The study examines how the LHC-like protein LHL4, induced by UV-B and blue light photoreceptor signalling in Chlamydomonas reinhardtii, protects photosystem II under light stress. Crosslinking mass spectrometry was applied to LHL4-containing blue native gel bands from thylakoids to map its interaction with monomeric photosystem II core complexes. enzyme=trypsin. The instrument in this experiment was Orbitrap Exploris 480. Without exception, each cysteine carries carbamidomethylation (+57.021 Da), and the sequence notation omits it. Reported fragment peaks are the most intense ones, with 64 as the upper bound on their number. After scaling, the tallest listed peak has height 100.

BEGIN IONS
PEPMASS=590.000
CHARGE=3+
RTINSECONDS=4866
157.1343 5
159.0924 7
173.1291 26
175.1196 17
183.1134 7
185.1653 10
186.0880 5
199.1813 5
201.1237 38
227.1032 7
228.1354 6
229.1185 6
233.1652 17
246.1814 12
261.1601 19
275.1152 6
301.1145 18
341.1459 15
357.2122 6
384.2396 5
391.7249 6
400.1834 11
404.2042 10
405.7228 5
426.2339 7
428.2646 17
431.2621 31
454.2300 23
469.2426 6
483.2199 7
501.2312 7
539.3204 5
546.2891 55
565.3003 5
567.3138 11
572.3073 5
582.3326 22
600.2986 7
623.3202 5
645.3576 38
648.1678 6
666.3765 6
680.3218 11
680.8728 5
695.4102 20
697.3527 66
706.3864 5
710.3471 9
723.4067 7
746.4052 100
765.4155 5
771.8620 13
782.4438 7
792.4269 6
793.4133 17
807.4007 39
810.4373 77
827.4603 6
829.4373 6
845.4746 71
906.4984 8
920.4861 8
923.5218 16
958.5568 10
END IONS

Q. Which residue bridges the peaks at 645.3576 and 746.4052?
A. Observed difference: 101.0476. Matching residue: threonine (T). Residue mass: 101.0477.

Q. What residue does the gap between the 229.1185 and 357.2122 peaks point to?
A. The gap is 128.0937, which matches lysine (K), residue mass 128.0950.

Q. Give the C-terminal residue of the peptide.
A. K, lysine.

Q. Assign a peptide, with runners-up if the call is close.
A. DIKPENLLVTVDGQVK
Conf.: 0.99

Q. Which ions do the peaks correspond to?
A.
186.0880,int. GQ
201.1237,a2
227.1032,int. PE
228.1354,int. NL
229.1185,b2
246.1814,y2
301.1145,int. DGQ
341.1459,int. PEN
357.2122,b3
400.1834,int. VDGQ
405.7228,b7++
431.2621,y4
454.2300,int. PENL
469.2426,int. KPEN
546.2891,y5
565.3003,b5-H2O
567.3138,int. PENLL
645.3576,y6
680.3218,b6-NH3
697.3527,b6
746.4052,y7
782.4438,a7
792.4269,b7-H2O
793.4133,b7-NH3
810.4373,b7
827.4603,y8-H2O
845.4746,y8
906.4984,b8-NH3
923.5218,b8
958.5568,y9
Likely interfering peptide: LFLPSGLYDR (2+, m/z 590.82): y1 175.1196, b2 261.1601, y5 623.3202, y6 710.3471, y7 807.4007, y8 920.4861